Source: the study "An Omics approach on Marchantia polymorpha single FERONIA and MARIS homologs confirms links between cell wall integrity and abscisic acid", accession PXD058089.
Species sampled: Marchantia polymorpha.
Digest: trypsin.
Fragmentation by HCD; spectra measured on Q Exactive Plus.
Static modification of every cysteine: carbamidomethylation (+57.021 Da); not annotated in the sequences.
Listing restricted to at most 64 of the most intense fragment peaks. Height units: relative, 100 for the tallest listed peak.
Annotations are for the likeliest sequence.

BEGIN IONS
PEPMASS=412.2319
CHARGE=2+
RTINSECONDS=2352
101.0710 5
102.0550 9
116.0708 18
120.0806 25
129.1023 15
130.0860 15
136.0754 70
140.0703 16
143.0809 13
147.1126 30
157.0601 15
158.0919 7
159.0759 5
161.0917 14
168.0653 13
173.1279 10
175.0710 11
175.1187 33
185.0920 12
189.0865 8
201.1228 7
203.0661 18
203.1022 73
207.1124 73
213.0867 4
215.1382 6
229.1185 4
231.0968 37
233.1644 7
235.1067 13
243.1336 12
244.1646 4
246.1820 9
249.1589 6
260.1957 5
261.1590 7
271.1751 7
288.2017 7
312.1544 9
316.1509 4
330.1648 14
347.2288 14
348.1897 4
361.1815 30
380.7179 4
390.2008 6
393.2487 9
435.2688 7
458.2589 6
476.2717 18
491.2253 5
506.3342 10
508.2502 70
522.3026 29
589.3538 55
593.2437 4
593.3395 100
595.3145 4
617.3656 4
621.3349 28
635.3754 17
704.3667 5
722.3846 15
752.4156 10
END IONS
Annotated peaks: 147.1126 = y1, 260.1957 = y2, 347.2288 = y3, 476.2717 = y4, 589.3538 = y5, 752.4156 = y6, 235.1067 = b2, 348.1897 = b3, 129.1023 = y1-H2O, 130.0860 = y1-NH3, 458.2589 = y4-H2O, 207.1124 = a2, 312.1544 = int IES-H2O, 330.1648 = int IES, 102.0550 = immonium E, 136.0754 = immonium Y
Candidate peptides:
1. AYIESIK	firm, 99%
Modified residues: none
Molecular formula: C38H62N8O12
Calculated mass: 822.4487 Da
Bond coverage: 6 of 6
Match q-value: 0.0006
Protein match: RanBP2-type domain-containing protein (MARPO_0094s0058, A0A2R6WGA7)
Observed mass: 822.449 Da
Likely interfering peptide: TEASFLR, 2+, precursor 412.22. Ions: 175.1187 = y1, 231.0968 = b2, 288.2017 = y2, 435.2688 = y3, 522.3026 = y4, 593.3395 = y5, 722.3846 = y6